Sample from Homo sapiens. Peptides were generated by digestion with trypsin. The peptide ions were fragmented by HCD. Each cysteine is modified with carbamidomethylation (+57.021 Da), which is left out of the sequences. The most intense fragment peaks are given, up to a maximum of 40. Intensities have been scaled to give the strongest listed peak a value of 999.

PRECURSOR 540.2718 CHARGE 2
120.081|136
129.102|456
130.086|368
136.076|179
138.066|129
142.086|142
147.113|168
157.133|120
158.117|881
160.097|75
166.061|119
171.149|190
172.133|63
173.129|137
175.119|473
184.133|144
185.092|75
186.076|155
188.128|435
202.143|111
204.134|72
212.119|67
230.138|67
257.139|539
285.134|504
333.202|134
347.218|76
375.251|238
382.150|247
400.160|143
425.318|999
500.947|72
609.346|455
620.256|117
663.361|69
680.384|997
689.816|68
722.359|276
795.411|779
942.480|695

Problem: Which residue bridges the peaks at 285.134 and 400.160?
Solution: Peak-to-peak difference 115.026; matches asparagine (N) with deamidation, residue mass 115.027.

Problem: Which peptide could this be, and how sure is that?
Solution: HFN(deam)APSHIR, probability 99%

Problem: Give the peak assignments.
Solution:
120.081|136 [Imm-F]
129.102|456 [?]
130.086|368 [?]
136.076|179 [?]
138.066|129 [?]
142.086|142 [?]
147.113|168 [?]
157.133|120 [?]
158.117|881 [?]
160.097|75 [?]
166.061|119 [?]
171.149|190 [?]
172.133|63 [?]
173.129|137 [?]
175.119|473 [y1]
184.133|144 [?]
185.092|75 [internal PS]
186.076|155 [?]
188.128|435 [?]
202.143|111 [?]
204.134|72 [?]
212.119|67 [?]
230.138|67 [?]
257.139|539 [a2]
285.134|504 [b2]
333.202|134 [?]
347.218|76 [?]
375.251|238 [?]
382.150|247 [b3-H2O]
400.160|143 [b3]
425.318|999 [?]
500.947|72 [?]
609.346|455 [y5]
620.256|117 [?]
663.361|69 [y6-NH3]
680.384|997 [y6]
689.816|68 [?]
722.359|276 [?]
795.411|779 [y7]
942.480|695 [y8]